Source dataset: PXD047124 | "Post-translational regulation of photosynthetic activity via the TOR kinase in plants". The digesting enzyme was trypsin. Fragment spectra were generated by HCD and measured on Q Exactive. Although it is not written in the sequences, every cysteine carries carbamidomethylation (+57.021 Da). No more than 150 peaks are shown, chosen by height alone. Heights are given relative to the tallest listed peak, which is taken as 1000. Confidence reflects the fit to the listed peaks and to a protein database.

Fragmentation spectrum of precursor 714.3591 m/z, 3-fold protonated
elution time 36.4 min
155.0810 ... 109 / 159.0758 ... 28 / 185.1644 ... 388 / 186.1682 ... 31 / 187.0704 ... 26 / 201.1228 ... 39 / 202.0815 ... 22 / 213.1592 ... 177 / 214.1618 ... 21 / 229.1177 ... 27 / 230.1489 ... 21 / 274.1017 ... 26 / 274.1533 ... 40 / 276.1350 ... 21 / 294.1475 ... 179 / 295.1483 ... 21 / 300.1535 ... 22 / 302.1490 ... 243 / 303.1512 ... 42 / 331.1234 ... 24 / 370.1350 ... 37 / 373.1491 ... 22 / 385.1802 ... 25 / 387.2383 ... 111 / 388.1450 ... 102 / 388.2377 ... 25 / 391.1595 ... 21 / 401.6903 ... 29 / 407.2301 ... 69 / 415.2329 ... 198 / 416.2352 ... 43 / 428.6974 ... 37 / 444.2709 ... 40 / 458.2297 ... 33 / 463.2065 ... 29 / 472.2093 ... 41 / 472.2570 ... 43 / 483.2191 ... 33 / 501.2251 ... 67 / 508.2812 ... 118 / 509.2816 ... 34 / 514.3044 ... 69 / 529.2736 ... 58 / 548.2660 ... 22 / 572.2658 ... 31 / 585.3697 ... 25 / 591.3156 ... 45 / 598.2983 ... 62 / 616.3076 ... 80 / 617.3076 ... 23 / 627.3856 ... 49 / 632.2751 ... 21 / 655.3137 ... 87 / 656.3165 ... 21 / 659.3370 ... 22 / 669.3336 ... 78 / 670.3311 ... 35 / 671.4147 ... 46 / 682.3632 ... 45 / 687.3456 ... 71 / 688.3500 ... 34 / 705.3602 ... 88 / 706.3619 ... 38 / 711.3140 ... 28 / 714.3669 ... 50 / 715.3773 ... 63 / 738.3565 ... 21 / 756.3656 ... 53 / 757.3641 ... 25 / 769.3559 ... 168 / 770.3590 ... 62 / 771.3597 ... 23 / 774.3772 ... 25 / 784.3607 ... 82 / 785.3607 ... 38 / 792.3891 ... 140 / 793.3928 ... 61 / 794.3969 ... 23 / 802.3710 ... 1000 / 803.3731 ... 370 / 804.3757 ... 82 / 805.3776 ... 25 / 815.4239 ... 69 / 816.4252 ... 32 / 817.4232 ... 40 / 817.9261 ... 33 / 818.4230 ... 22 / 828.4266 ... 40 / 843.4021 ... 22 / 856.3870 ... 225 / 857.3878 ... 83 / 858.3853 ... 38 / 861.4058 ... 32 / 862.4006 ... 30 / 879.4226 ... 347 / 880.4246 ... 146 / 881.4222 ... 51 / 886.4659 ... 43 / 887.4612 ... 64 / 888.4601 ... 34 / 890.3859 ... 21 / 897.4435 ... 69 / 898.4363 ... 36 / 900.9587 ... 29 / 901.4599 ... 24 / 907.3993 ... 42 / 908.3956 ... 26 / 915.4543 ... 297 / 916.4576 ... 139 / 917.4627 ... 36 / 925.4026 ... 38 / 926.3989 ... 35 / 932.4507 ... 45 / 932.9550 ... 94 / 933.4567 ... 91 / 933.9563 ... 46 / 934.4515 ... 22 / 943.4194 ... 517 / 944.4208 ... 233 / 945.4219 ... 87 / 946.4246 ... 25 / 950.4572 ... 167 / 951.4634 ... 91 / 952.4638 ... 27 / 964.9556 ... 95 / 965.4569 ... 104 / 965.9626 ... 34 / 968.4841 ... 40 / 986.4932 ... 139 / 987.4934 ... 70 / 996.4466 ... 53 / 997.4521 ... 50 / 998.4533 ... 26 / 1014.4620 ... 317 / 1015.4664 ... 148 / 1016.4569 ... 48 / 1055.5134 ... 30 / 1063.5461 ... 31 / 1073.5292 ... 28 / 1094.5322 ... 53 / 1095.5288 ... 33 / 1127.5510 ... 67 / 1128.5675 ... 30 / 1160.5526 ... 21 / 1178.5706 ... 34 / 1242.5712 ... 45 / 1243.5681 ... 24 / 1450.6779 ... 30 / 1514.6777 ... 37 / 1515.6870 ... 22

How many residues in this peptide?
21 amino acid residues.

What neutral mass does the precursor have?
Applying (m/z − 1.00728) × 3 yields 2140.055 Da.

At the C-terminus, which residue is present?
Residue: lysine (K).

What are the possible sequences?
#1 VLPGFLGGSADLASSNM[+15.9949]TLM[+15.9949]K - 99%

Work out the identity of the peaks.
943.4194 [y8]; 185.1644 [a2]; 879.4226 [y8-CH4SO]; 1014.4620 [y9]; 302.1490 [internal PGF]; 944.4208 [y8 M+1]; 856.3870 [y7]; 415.2329 [internal LPGF]; 294.1475 [y2]; 213.1592 [b2]; 769.3559 [y6]; 950.4572 [y9-CH4SO]; 1015.4664 [y9 M+1]; 880.4246 [y8-CH4SO M+1]; 792.3891 [y7-CH4SO]; 508.2812 [y4]; 965.4569 [y19++ M+1]; 964.9556 [y19++]; 932.9550 [y19-CH4SO++]; 951.4634 [y9-CH4SO M+1]; 933.4567 [y19-CH4SO++ M+1]; 705.3602 [y6-CH4SO]; 945.4219 [y8 M+2]; 655.3137 [y5]; 857.3878 [y7 M+1]; 407.2301 [y3]; 514.3044 [b5]; 1127.5510 [y10]; 770.3590 [y6 M+1]; 793.3928 [y7-CH4SO M+1]; 529.2736 [internal PGFLGG]; 996.4466 [y9-H2O]; 881.4222 [y8-CH4SO M+2]; 997.4521 [y9-H2O M+1]; 627.3856 [b6]; 933.9563 [y19-CH4SO++ M+2]; 591.3156 [y5-CH4SO]; 1242.5712 [y11]; 472.2570 [internal PGFLG]; 416.2352 [internal LPGF M+1]; 303.1512 [internal PGF M+1]; 472.2093 [y8++]; 706.3619 [y6-CH4SO M+1]; 858.3853 [y7 M+2]; 925.4026 [y8-H2O]; 428.6974 [y7++]; 1514.6777 [y15]; 926.3989 [y8-H2O M+1]; 1178.5706 [y11-CH4SO]; 509.2816 [y4 M+1]; 965.9626 [y19++ M+2]; 1063.5461 [y10-CH4SO]; 186.1682 [a2 M+1]; 1450.6779 [y15-CH4SO]; 463.2065 [y8-H2O++]; 952.4638 [y9-CH4SO M+2]; 274.1017 [internal SAD]; 998.4533 [y9-H2O M+2]; 385.1802 [y6++]; 946.4246 [y8 M+3]; 331.1234 [internal GSAD]; 1243.5681 [y11 M+1]; 794.3969 [y7-CH4SO M+2]; 771.3597 [y6 M+2]; 202.0815 [internal GGS]; 1515.6870 [y15 M+1]; 300.1535 [internal ADL]; 934.4515 [y19-CH4SO++ M+3]; 656.3165 [y5 M+1]; 295.1483 [y2 M+1]; 276.1350 [y2-H2O]; 214.1618 [b2 M+1]; 230.1489 [y2-CH4SO]

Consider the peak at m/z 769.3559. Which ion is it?
m/z 769.3559 represents y6, namely the last 6 residues (NMTLMK), charge 1+.